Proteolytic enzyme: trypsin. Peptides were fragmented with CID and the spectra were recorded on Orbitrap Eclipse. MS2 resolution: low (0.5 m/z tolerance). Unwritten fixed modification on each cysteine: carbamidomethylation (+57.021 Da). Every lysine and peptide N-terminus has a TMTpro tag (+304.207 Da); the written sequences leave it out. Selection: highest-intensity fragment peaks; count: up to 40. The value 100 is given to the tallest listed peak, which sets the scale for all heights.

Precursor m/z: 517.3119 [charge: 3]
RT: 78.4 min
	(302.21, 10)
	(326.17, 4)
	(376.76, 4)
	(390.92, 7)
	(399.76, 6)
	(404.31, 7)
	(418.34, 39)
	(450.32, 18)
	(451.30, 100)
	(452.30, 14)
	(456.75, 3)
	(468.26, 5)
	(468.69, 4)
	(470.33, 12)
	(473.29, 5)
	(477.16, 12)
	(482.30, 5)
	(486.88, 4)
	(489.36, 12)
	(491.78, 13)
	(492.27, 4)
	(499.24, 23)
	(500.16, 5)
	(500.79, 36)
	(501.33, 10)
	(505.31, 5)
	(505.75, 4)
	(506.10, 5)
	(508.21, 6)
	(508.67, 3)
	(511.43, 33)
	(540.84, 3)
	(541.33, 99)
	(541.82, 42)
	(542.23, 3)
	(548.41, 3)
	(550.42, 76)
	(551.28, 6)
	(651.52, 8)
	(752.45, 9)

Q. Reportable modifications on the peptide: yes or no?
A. No modifications to list.

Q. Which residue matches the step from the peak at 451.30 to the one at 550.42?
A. They sit 99.12 apart, and that matches valine (V) (residue mass 99.07).

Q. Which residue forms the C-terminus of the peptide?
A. Lysine, written K.

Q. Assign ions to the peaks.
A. 376.76 [b4(2+)] | 399.76 [y4(2+)] | 450.32 [b5(2+)] | 451.30 [y1] | 452.30 [y1 iso1] | 491.78 [b6-18(2+)] | 500.79 [b6(2+)] | 511.43 [p-18(3+)] | 541.33 [b7-18(2+)] | 550.42 [y2] | 551.28 [y2 iso1] | 651.52 [y3] | 752.45 [b4]

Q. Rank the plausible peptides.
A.
1. ATFQFTVK | 99%